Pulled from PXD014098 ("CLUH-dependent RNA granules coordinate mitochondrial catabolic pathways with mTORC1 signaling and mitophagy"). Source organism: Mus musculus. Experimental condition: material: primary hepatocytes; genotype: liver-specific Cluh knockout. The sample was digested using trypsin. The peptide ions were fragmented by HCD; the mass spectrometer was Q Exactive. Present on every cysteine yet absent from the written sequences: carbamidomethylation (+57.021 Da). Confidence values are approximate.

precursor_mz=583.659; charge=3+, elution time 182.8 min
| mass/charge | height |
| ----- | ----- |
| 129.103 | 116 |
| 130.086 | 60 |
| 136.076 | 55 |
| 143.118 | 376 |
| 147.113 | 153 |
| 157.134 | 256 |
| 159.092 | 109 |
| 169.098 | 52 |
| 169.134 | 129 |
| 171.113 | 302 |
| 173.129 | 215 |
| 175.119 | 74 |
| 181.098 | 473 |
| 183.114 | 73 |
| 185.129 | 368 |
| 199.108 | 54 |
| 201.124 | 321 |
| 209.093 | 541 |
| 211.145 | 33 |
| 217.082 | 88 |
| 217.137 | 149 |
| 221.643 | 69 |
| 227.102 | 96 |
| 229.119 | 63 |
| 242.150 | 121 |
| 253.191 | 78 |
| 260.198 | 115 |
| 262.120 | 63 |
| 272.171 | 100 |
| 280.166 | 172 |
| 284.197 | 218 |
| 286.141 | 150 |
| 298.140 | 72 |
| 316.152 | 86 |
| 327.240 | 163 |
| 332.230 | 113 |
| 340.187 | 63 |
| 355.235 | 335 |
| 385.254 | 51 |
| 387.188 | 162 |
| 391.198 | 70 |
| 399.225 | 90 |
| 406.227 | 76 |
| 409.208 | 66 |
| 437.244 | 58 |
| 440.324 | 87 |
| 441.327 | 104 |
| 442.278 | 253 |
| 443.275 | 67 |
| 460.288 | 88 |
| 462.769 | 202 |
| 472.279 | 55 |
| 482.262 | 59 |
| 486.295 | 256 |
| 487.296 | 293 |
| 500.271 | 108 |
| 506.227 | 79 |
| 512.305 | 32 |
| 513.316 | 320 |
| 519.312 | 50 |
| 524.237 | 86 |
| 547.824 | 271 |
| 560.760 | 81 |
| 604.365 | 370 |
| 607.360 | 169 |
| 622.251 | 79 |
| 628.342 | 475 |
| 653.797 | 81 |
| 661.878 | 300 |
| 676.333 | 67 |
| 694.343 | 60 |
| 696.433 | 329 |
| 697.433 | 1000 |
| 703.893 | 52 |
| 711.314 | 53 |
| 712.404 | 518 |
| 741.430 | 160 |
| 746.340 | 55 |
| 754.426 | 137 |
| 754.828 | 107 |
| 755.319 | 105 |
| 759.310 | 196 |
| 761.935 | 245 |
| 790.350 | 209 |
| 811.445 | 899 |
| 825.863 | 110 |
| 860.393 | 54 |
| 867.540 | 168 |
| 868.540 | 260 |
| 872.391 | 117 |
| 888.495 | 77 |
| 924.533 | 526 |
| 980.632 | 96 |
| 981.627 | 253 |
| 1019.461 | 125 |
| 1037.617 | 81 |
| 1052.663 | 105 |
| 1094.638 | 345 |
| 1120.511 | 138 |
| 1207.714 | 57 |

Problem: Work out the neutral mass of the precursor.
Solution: 1747.955 Da, which is the difference m/z − 1.00728 multiplied by 3.

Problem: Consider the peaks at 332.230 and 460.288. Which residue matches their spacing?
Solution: Observed difference: 128.058. Matching residue: glutamine (Q). Residue mass: 128.059.

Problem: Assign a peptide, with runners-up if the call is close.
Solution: EPVTDIGLLGFFQGKK (prob. 0.99)

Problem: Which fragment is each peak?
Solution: 147.113 (y1); 332.230 (y3); 460.288 (y4); 607.360 (y5); 754.426 (y6); 811.445 (y7); 406.227 (y7^2+); 924.533 (y8); 462.769 (y8^2+); 1037.617 (y9); 519.312 (y9^2+); 1094.638 (y10); 547.824 (y10^2+); 1207.714 (y11); 604.365 (y11^2+); 661.878 (y12^2+); 712.404 (y13^2+); 761.935 (y14^2+); 227.102 (b2); 129.103 (y1-H2O); 130.086 (y1-NH3); 442.278 (y4-H2O); 703.893 (y13-NH3^2+); 209.093 (b2-H2O); 409.208 (b4-H2O); 524.237 (b5-H2O); 694.343 (b7-H2O); 199.108 (a2); 284.197 (int. IGL); 286.141 (int. DIG); 298.140 (int. VTD-H2O); 316.152 (int. VTD); 387.188 (int. TDIG); 399.225 (int. DIGL)

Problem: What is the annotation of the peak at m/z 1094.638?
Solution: Ion: y10. m/z: 1094.638. Corresponds to the last 10 residues (GLLGFFQGKK), charge 1+.